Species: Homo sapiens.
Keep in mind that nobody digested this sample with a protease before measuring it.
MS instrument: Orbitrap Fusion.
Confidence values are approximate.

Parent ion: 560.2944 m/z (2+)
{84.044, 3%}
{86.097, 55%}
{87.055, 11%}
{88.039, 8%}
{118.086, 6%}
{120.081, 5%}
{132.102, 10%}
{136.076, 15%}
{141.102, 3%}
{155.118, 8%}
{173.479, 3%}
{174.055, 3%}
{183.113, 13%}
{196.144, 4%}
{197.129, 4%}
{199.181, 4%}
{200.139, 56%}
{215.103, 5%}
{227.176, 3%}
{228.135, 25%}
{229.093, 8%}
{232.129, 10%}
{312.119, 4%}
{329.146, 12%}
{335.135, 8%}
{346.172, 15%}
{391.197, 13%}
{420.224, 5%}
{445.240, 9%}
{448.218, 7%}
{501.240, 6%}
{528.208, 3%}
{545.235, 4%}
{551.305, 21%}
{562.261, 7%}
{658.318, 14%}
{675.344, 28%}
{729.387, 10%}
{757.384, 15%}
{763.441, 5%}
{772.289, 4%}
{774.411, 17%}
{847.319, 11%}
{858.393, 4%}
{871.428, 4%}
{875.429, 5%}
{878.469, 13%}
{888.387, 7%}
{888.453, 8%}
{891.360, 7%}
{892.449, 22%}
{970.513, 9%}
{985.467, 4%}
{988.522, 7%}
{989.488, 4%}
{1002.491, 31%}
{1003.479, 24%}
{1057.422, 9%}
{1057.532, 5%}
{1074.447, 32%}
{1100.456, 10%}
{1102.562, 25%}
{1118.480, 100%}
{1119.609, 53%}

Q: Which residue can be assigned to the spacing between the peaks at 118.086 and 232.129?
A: Between the peaks lies a gap of 114.043, matching asparagine (N), for which the residue mass is 114.043.

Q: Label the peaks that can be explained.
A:
* 118.086 = y1+
* 232.129 = y2+
* 346.172 = y3+
* 445.240 = y4+
* 729.387 = y7+
* 892.449 = y8+
* 228.135 = b2+
* 391.197 = b3+
* 448.218 = b4+
* 562.261 = b5+
* 675.344 = b6+
* 774.411 = b7+
* 888.453 = b8+
* 1002.491 = b9+
* 215.103 = y2-NH3+
* 329.146 = y3-NH3+
* 875.429 = y8-NH3+
* 545.235 = b5-NH3+
* 658.318 = b6-NH3+
* 757.384 = b7-NH3+
* 871.428 = b8-NH3+
* 985.467 = b9-NH3+
* 87.055 = a1+
* 200.139 = a2+
* 420.224 = a4+
* 229.093 = internal NN
* 335.135 = internal YGN
* 86.097 = imm L/I
* 136.076 = imm Y

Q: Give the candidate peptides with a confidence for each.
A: NLYGNIVNNV
Estimated confidence: 99%

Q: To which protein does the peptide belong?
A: Isocitrate dehydrogenase [NAD] subunit gamma, mitochondrial (IDH3G, P51553), residues 274 to 283.